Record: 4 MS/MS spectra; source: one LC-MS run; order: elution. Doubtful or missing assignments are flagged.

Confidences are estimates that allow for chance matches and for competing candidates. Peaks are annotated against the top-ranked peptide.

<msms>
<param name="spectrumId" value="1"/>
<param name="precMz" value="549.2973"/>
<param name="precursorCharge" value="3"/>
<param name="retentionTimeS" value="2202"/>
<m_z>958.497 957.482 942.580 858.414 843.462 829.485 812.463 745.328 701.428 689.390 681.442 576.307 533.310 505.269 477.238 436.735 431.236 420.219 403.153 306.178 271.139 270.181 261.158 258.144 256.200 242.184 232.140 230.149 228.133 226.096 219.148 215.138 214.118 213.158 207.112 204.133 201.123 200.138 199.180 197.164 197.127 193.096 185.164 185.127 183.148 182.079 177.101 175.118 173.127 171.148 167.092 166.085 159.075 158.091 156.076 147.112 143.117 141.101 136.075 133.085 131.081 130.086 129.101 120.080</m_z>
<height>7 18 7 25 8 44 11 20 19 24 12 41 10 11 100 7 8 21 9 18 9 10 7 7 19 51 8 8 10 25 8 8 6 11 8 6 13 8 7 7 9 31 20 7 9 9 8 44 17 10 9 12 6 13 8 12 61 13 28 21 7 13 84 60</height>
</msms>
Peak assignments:
158.091,y1-NH3
166.085,b3 2+
175.118,y1
214.118,internal-VGG
270.181,internal-LVG
420.219,y4
477.238,y5
576.307,y6
689.390,y7
745.328,b6
858.414,b7
957.482,b8
Interpretation: KSDIDE[Carbamidomethyl]IVLVGGSTR (doubtful, 30%); else KSDID[Carbamidomethyl]EIVLVGGSTR (doubtful, 20%); else KSD[Carbamidomethyl]IDEIVLVGGSTR (doubtful, 20%)
Observed mass: 1644.870 Da

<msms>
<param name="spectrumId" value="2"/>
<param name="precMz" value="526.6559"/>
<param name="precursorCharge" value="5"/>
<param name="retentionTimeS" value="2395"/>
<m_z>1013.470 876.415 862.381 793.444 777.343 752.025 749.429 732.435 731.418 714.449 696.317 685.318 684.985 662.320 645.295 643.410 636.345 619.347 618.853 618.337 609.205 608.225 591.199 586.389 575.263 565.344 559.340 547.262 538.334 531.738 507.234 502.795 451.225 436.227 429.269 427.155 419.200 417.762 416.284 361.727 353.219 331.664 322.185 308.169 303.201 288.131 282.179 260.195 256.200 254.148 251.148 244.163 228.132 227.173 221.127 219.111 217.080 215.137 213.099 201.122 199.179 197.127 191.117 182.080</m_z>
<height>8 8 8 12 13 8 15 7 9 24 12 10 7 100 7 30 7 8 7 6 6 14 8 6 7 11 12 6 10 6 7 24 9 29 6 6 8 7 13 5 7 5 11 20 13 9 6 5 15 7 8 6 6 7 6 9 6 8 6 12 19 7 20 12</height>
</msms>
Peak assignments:
288.131,b3-H2O
322.185,y2
331.664,y5 2+
419.200,y3-NH3
436.227,y3
507.234,y8 2+
547.262,y4-H2O
575.263,y13 3+
645.295,y5-NH3
662.320,y5
684.985,y16 3+
685.318,y16 3+ 13C
777.343,y6
876.415,y7
1013.470,y8
Interpretation: GTFASLSELH[Carbamidomethyl]C[Carbamidomethyl]DKLHVDPENFR (doubtful, 20%); else [Carbamidomethyl]-GTFASLSELHC[Carbamidomethyl]DKLHVDPENFR (doubtful, 15%)
Observed mass: 2628.243 Da

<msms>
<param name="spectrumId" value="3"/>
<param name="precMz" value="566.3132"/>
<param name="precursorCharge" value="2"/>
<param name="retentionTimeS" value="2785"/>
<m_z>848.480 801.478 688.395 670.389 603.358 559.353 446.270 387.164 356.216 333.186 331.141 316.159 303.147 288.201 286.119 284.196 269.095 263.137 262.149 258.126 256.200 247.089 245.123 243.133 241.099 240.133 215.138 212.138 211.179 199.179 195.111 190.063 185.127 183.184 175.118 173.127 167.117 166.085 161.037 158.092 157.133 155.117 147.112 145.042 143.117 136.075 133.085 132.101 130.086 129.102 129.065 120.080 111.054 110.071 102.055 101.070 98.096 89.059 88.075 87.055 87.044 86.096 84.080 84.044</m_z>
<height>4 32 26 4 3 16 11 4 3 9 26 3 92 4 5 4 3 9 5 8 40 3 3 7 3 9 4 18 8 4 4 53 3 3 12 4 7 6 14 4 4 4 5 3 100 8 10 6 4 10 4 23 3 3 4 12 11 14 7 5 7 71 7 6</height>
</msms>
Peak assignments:
84.044,imm(E-H2O)
86.096,imm(L/I)
102.055,imm(E)
157.133,internal-LA-CO
158.092,y1-NH3
175.118,y1
185.127,internal-LA
190.063,a1
215.138,internal-IE-CO
243.133,internal-IE
245.123,y2-NH3
262.149,y2
303.147,a2
316.159,y3-NH3
331.141,b2
333.186,y3
356.216,internal-LIE
446.270,y4
559.353,y5
670.389,y6-H2O
688.395,y6
801.478,y7
Interpretation: [Carbamidomethyl]-C[Carbamidomethyl]LIEILASR (tentative, 55%)
Observed mass: 1130.612 Da

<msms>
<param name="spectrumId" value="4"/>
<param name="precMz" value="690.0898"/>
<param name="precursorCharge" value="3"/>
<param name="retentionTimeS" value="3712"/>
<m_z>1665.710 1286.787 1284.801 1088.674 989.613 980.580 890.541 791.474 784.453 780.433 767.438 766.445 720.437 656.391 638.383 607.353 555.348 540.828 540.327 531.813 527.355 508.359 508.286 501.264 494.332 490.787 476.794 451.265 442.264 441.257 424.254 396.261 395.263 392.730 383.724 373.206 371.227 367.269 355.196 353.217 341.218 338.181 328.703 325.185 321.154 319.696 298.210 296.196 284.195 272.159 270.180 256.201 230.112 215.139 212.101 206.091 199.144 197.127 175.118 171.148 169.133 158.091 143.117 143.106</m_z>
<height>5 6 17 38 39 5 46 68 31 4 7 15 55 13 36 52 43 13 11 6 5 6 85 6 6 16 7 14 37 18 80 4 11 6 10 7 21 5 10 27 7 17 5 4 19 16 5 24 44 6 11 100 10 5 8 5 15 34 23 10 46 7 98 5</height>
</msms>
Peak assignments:
143.117,a1
158.091,y1-NH3
169.133,internal-PV-CO
171.148,internal-VV-CO
175.118,y1
197.127,internal-PV
199.144,internal-VV
212.101,internal-TQ-H2O
215.139,internal-IT
230.112,internal-TQ
256.201,a2
270.180,internal-VVA
272.159,internal-LSA
284.195,b2
296.196,internal-PVV
298.210,internal-VVV
321.154,y2-NH3
325.185,internal-QPV
338.181,y2
341.218,internal-AIVG
353.217,b3-H2O
371.227,b3
373.206,internal-SAIT
395.263,internal-PVVV
424.254,b4-H2O
442.264,b4
451.265,y3
494.332,internal-PVVVV
508.286,y4
527.355,a5
555.348,b5
607.353,y5
638.383,b6-H2O
656.391,b6
720.437,y6
766.445,b7-H2O
784.453,b7
791.474,y7
890.541,y8
980.580,b9
989.613,y9
1088.674,y10
1284.801,y12
Interpretation: [Carbamidomethyl]-ILSAITQPVVVVAIVGLYR (leaning, 70%)
Observed mass: 2067.248 Da

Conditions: Runs compare knockout and wild-type samples across two acquisition batches. The later batch pairs liver and lung samples from individual knockout and wild-type animals; the earlier batch splits samples into H and L groups. The protease here was trypsin. The technique used to fragment the peptides was HCD.